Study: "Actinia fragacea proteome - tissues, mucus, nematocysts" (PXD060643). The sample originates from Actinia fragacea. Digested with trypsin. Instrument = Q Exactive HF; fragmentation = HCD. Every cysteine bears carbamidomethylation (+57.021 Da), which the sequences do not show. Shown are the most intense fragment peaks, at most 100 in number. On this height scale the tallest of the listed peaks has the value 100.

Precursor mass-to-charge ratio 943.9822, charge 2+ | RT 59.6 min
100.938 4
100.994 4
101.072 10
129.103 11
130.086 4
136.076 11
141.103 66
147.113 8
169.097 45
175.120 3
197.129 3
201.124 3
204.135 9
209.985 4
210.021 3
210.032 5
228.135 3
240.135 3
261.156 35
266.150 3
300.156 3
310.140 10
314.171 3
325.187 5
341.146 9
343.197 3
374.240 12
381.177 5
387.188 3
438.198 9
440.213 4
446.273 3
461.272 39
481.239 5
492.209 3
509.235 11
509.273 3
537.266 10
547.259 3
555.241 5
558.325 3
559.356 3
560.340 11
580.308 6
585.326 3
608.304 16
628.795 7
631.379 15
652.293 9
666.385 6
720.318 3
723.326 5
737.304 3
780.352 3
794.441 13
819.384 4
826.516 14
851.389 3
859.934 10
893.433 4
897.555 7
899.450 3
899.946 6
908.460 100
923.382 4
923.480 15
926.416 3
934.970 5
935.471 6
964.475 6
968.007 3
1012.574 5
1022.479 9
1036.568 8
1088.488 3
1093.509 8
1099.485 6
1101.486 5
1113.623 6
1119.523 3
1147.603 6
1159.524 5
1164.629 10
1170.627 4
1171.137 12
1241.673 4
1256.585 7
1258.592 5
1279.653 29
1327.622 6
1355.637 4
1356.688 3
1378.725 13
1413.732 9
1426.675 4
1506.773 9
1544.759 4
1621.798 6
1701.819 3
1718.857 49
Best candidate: APPDQVDQLEYAVSIGGK
ID confidence: 99%
Modifications: none; Calculated monoisotopic mass: 1885.9422 Da; Error: +4.1 ppm; From protein: Aminopeptidase (LOC116295370, A0A6P8I2F1); Residues: 317-334; Observed mass: 1885.950 Da; Specificity: one end was not made by the enzyme; Residues the ladder does not order: none
Peaks accounted for: 147.113 -> y1, 204.135 -> y2, 261.156 -> y3, 374.240 -> y4, 461.272 -> y5, 560.340 -> y6, 631.379 -> y7, 794.441 -> y8, 923.480 -> y9, 1036.568 -> y10, 1164.629 -> y11, 1279.653 -> y12, 1378.725 -> y13, 1506.773 -> y14, 1621.798 -> y15, 1718.857 -> y16, 859.934 -> y16²⁺, 908.460 -> y17²⁺, 169.097 -> b2, 266.150 -> b3, 381.177 -> b4, 509.235 -> b5, 608.304 -> b6, 723.326 -> b7, 851.389 -> b8, 964.475 -> b9, 1093.509 -> b10, 1256.585 -> b11, 1327.622 -> b12, 1426.675 -> b13, 129.103 -> y1-H2O, 130.086 -> y1-NH3, 1147.603 -> y11-NH3, 899.450 -> y17-H2O²⁺, 899.946 -> y17-NH3²⁺, 492.209 -> b5-NH3, 141.103 -> a2, 481.239 -> a5, 580.308 -> a6, 934.970 -> precursor-H2O²⁺, 935.471 -> precursor-NH3²⁺, 201.124 -> int. SI, 228.135 -> int. QV, 310.140 -> int. PPD, 341.146 -> int. PDQ, 438.198 -> int. PPDQ, 440.213 -> int. PDQV, 537.266 -> int. PPDQV, 555.241 -> int. PDQVD, 652.293 -> int. PPDQVD, 101.072 -> imm. Q, 136.076 -> imm. Y